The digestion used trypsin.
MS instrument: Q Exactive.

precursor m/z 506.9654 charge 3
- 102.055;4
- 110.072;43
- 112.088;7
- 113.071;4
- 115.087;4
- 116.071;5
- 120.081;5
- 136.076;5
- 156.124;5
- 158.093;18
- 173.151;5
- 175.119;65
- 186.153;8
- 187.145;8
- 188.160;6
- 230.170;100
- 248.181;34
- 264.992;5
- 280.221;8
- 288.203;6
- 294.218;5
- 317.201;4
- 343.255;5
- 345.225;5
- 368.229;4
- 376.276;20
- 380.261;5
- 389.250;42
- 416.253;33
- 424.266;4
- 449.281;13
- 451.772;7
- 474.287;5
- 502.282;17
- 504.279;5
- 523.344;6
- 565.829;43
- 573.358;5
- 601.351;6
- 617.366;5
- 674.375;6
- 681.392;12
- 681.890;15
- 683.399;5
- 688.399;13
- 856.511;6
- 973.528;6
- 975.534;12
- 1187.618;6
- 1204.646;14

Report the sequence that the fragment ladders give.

The precursor has m/z 506.9654 and charge 3+, which gives a neutral mass of 1517.874 Da.

In the y series, reading runs from the C-terminus and begins at water plus a proton (19.018):
y1 175.119: +156.101 = R
y2 288.203: +113.084 = L/I
y3 389.250: +101.047 = T
y4 504.279: +115.029 = D
y5 617.366: +113.087 = L/I
y6 688.399: +71.033 = A
Final y -> MH+: 830.48 = unidentified residues

These singly charged ions give only part of the sequence: {830.48}ALDTLR. Mass does not tell L from I, so L stands for either.

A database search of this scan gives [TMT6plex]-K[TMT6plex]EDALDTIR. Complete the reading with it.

The gap of 830.48 is [TMT6plex]-K[TMT6plex]ED, calculated 830.490.
The whole peptide comes to 1517.882 Da, against 1517.874 measured.

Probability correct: 99%
Explained peaks: {"E immonium": 102.055, "R-17 immonium": 112.088, "y1-17": 158.093, "y1": 175.119, "cleaved tag": 230.170, "y2": 288.203, "b1^2": 294.218, "y3": 389.250, "b3^2": 416.253, "b4^2": 451.772, "y4": 504.279, "b6^2": 565.829, "y5": 617.366, "y6": 688.399}